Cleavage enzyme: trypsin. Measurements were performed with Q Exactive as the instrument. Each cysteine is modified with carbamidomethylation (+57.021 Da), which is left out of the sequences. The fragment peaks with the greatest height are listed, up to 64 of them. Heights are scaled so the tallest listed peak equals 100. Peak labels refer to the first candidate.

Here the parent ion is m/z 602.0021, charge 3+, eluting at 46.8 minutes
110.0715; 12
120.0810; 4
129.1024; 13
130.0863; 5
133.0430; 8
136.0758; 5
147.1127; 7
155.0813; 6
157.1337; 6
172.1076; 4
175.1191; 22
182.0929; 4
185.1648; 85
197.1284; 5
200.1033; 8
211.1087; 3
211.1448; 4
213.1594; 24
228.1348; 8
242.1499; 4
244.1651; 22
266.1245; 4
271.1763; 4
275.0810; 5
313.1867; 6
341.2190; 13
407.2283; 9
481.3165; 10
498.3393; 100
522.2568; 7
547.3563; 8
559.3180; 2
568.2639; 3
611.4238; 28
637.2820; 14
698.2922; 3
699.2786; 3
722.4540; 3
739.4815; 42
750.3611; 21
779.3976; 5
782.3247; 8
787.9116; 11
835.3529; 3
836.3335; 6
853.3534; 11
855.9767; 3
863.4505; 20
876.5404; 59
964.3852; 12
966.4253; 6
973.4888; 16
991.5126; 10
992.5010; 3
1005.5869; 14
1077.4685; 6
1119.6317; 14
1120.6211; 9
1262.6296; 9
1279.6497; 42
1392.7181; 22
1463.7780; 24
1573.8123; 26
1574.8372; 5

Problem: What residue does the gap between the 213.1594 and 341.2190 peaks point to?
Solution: The gap comes to 128.0596. The residue that fits is glutamine (Q), residue mass 128.0586.

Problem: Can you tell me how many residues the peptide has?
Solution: The peptide has 15 residues.

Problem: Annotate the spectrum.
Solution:
- 175.1191: y1+
- 498.3393: y4+
- 611.4238: y5+
- 739.4815: y6+
- 876.5404: y7+
- 1005.5869: y8+
- 1119.6317: y9+
- 1279.6497: y10+
- 1463.7780: y12+
- 213.1594: b2+
- 341.2190: b3+
- 271.1763: y2-NH3+
- 481.3165: y4-NH3+
- 722.4540: y6-NH3+
- 1262.6296: y10-NH3+
- 1573.8123: y13-H2O+
- 787.9116: y13-NH3++
- 185.1648: a2+
- 172.1076: QA-CO internal
- 200.1033: QA internal
- 211.1448: IP internal
- 228.1348: VQ internal
- 242.1499: QI internal
- 266.1245: HQ internal
- 275.0810: CN internal
- 313.1867: QAL internal
- 110.0715: imm(H)
- 133.0430: imm(C(cam))

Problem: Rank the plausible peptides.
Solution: LVQALCNEHQIPLIR
Confidence: 99%

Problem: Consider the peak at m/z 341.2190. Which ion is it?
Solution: Peak m/z 341.2190 -> b3+: the first 3 residues (LVQ), charge 1+.